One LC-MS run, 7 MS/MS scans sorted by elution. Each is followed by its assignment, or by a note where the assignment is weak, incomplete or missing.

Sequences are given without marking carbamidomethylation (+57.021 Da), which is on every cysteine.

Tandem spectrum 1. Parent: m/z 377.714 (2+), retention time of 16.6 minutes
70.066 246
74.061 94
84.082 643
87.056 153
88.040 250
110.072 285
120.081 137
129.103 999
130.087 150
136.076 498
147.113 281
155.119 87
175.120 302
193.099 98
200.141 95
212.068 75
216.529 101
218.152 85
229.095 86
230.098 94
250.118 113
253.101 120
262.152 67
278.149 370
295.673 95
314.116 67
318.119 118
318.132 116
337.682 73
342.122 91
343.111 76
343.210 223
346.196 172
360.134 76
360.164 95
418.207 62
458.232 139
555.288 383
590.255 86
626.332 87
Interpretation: KAPDAPR
Estimated confidence: 90%
Alternatives: none in contention
Peak assignments: {"imm(P)": 70.066, "imm(K-NH3)": 84.082, "imm(D)": 88.040, "y1": 175.120, "b2": 200.141, "y5++": 278.149, "y3": 343.210, "y4": 458.232, "y5": 555.288, "y6": 626.332}

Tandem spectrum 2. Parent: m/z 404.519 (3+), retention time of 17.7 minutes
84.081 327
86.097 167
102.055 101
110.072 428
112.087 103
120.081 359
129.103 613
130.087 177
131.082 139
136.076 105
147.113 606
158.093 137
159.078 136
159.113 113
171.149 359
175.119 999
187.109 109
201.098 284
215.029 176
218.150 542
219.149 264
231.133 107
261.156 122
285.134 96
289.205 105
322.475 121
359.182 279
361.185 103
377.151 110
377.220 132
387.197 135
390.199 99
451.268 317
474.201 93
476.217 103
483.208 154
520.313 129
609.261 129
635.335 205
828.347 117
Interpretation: TKCNRCGMGK
Estimated confidence: 25%
Alternatives: NAM(+15.99)QTLM(+15.99)EGGK 20%
Different peptides fit this precursor.
Peak assignments, assuming the first: {"imm(K-NH3)": 84.081, "imm(R-NH3)": 112.087, "y1-H2O": 129.103, "y1-NH3": 130.087, "y1": 147.113, "y2-NH3": 187.109}

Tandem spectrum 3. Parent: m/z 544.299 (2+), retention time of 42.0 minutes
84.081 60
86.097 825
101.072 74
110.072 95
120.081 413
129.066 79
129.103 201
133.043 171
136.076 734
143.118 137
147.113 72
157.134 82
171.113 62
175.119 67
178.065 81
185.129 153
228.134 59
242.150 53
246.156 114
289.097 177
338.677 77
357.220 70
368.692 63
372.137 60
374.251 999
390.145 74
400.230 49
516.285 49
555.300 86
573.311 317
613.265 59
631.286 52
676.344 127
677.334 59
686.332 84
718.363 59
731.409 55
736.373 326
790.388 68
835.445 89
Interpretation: IAINPVM(+15.99)SAR
Estimated confidence: 80%
Alternatives: none in contention
Peak assignments: {"imm(L/I)": 86.097, "a2": 157.134, "y1": 175.119, "b2": 185.129, "y2": 246.156, "y6++": 338.677, "y6": 676.344, "y7": 790.388}

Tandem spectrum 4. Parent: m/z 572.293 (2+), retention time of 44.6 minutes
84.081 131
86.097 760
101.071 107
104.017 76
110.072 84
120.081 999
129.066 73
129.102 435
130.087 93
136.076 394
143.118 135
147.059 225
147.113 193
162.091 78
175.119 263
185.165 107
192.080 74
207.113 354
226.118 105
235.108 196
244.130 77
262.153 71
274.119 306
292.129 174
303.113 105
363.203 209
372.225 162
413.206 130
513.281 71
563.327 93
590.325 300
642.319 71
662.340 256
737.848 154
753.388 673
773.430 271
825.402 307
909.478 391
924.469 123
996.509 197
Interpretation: not identified

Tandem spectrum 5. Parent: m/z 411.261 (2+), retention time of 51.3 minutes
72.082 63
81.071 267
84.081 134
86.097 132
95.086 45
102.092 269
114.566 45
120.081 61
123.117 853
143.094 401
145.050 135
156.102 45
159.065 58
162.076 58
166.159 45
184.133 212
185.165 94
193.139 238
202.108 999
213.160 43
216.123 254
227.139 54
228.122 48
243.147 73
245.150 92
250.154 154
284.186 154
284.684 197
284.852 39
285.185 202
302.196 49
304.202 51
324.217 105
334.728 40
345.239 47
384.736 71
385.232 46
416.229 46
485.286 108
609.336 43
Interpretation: no confident match

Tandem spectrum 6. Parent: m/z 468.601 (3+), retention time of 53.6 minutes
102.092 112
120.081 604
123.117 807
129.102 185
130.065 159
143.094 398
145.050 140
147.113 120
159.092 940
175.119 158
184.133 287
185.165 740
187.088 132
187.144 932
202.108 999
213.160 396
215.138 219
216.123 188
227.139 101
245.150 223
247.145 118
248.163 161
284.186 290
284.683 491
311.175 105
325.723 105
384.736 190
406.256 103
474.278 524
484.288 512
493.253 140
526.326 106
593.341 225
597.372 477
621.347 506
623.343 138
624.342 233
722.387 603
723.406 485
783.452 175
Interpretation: LRVDLWFGNRK
Estimated confidence: 90%
Alternatives: none in contention
Peak assignments: {"imm(F)": 120.081, "y1-H2O": 129.102, "y1": 147.113, "imm(W)": 159.092, "y5++": 311.175, "y4": 474.278, "b4": 484.288, "b5": 597.372, "y5": 621.347, "b6": 783.452}

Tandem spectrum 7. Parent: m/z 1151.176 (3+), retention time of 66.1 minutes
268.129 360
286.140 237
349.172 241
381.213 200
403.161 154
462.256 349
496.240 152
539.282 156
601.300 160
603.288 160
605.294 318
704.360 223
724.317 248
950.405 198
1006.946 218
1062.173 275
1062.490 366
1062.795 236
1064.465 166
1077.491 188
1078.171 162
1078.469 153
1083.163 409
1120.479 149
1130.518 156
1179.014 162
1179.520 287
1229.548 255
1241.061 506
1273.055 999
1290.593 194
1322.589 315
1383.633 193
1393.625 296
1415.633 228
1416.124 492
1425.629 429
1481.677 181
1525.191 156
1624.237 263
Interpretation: unidentified

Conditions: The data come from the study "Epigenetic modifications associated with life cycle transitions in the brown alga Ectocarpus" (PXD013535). Species sampled: Ectocarpus siliculosus. The protease used was trypsin. Acquisition: HCD on Q Exactive HF-X.